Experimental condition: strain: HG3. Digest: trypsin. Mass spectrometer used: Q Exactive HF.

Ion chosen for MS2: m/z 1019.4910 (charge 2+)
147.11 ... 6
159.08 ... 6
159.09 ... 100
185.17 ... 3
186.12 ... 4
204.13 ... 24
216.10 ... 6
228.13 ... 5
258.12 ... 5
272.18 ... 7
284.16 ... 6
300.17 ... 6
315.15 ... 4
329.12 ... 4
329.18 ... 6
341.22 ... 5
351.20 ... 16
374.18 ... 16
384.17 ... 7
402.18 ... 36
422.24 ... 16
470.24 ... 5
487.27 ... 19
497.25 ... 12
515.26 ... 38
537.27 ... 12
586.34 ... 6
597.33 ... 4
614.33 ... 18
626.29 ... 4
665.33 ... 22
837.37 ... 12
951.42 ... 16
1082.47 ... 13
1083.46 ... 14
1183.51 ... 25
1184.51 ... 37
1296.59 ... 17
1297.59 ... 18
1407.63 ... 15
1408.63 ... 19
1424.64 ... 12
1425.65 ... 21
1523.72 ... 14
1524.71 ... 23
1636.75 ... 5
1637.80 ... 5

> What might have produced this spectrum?
SGAWLVQLTMNGDGADAFGK [very high, 99%]

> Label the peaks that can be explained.
y1 at 147.11, immonium W at 159.09, y2-H2O at 186.12, y2 at 204.13, b3 at 216.10, internal-VQ at 228.13, internal-AW at 258.12, internal-WL-CO at 272.18, internal-WL at 300.17, internal-GAW at 315.15, internal-LVQ at 341.22, y3 at 351.20, a4 at 374.18, b4-H2O at 384.17, b4 at 402.18, y4 at 422.24, a5 at 487.27, b5-H2O at 497.25, b5 at 515.26, y5 at 537.27, a6 at 586.34, b6 at 614.33, y7 at 665.33, y9 at 837.37, y10 at 951.42, y11 at 1082.47, y12 at 1183.51, y13 at 1296.59, y13 iso1 at 1297.59, y14-NH3 at 1407.63, y14-NH3 iso1 at 1408.63, y14 at 1424.64, y15 at 1523.72, y15 iso1 at 1524.71